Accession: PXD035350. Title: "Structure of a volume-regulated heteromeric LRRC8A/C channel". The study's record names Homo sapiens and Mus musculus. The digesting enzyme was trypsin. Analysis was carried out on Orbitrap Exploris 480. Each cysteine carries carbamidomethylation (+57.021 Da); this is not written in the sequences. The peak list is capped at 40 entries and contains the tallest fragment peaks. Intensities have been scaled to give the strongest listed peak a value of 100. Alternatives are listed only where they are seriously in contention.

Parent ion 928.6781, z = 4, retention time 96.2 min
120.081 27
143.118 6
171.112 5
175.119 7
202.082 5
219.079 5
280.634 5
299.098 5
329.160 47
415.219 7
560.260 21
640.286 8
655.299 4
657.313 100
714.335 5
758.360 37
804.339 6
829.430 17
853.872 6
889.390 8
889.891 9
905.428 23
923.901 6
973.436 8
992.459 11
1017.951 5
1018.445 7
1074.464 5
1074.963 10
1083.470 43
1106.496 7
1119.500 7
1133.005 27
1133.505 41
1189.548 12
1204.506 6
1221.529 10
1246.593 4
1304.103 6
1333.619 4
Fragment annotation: 657.31 (y5), 329.16 (y5²⁺), 1083.47 (b20²⁺), 1133.51 (b21²⁺ iso1), 758.36 (y6), 1133.01 (b21²⁺), 120.08 (imm F), 905.43 (y7), 560.26 (y4), 1189.55 (b22²⁺), 992.46 (y8), 1074.96 (b20-NH3²⁺), 1221.53 (y10), 889.89 (b16²⁺ iso1), 640.29 (y5-NH3), 889.39 (b16²⁺), 973.44 (b18-H2O²⁺), 415.22 (int SDVL), 1106.50 (y9), 1018.45 (b9), 175.12 (y1), 143.12 (int VA-CO), 1204.51 (y10-NH3), 853.87 (b15²⁺), 804.34 (b14²⁺), 923.90 (b17-H2O²⁺), 202.08 (int SN), 1074.46 (b20-H2O²⁺), 219.08 (b2), 171.11 (int VA), 280.63 (y4²⁺), 655.30 (b18³⁺)
Candidate: MSFSSNLNHYGMTHVASVSDVLLDNSFTPPCQR
ID confidence: firm, 99%
Modified residues: only the fixed ones
Formula: C159H243N45O52S3
Precursor mass error: -2.2 ppm
Bonds covered: 17 of 32
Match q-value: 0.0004
Protein: Acetyl-CoA carboxylase 1 (ACACA, Q13085)
Residues: 1200-1232
Measured neutral mass: 3710.683 Da